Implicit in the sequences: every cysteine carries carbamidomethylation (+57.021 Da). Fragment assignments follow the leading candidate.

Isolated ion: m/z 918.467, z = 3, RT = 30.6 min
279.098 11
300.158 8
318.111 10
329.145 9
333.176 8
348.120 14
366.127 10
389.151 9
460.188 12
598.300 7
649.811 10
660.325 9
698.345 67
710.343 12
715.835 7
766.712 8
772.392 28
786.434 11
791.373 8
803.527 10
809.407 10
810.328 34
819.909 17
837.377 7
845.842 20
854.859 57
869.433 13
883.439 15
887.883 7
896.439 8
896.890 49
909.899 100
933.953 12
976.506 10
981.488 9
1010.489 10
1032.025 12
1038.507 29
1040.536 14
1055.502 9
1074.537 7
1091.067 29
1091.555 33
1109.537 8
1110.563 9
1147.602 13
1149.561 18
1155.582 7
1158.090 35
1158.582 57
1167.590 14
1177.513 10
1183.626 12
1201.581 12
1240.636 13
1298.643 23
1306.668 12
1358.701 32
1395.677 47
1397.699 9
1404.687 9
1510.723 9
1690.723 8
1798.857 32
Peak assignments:
333.176: y3
710.343: y6
809.407: y7
981.488: y9
1038.507: y10
1201.581: y11
1298.643: y12
649.811: y12^2+
1395.677: y13
698.345: y13^2+
1510.723: y14
819.909: y15^2+
869.433: y16^2+
976.506: y18^2+
1040.536: y19^2+
1091.067: y20^2+
1147.602: y21^2+
1240.636: y23^2+
389.151: b4
460.188: b5
1358.701: b13
1032.025: y19-17^2+
300.158: internal DAL
318.111: internal AMD
Call: AAMDALTQTLVKDPPYGATVTFEGEK (very likely, 90%)
Elemental formula: C122H193N29O41S
Organism: Myxococcus xanthus
Neutral mass: 2752.379 Da
Stretches of unproven order: A1-M3, T9-L10, A18-T19, T21-E23, G24-K26

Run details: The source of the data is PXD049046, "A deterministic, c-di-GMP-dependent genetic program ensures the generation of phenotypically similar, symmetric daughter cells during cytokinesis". Derived from Myxococcus xanthus. Sample conditions: material: cells; treatment: biotin 100 µM and cephalexin 35 µg/ml; time: 4 h; medium: 1% CTT liquid medium; extract: streptavidin enrichment of biotinylated proteins, on-bead tryptic digest. Protease for the digest: trypsin. Spectra from Orbitrap Exploris 480, fragmentation method HCD.